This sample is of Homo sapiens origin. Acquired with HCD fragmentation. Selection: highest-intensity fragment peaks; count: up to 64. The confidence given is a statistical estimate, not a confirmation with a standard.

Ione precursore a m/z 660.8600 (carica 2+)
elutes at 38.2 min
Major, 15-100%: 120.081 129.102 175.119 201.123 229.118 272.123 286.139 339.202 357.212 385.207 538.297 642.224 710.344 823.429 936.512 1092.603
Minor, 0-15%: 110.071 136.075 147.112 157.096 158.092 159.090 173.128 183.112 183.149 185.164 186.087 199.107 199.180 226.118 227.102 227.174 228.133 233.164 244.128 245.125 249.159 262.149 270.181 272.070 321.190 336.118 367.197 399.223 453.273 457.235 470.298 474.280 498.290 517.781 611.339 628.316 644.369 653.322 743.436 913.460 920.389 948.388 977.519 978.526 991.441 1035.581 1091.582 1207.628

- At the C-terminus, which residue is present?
  R (arginine).

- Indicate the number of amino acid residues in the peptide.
  The peptide is 12 residues long.

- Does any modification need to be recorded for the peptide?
  No reportable modification.

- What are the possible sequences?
  LDGVILGDYLSR
Chance of being right: 99%
Other candidates: n/a

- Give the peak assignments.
  936.512	y(8)
823.429	y(7)
710.344	y(6)
286.139	b(3)
538.297	y(4)
357.212	a(4)
385.207	b(4)
229.118	b(2)
272.123	internal DGV
201.123	a(2)
129.102	internal GV-CO
175.119	y(1)
1092.603	y(10)
136.075	immonium Y
270.181	internal GVI
1207.628	y(11)
470.298	a(5)
367.197	b(4)-H2O
653.322	y(5)
498.290	b(5)
227.174	internal IL
199.180	internal IL-CO
262.149	y(2)
399.223	internal ILGD
1035.581	y(9)
336.118	internal GDY
245.125	y(2)-NH3
157.096	internal GV
158.092	y(1)-NH3

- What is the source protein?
  N-acetylmuramoyl-L-alanine amidase (PGLYRP2, Q96PD5), residues 277 to 288.

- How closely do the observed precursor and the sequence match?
  Error in ppm: -2.3 (calculated m/z 660.8615).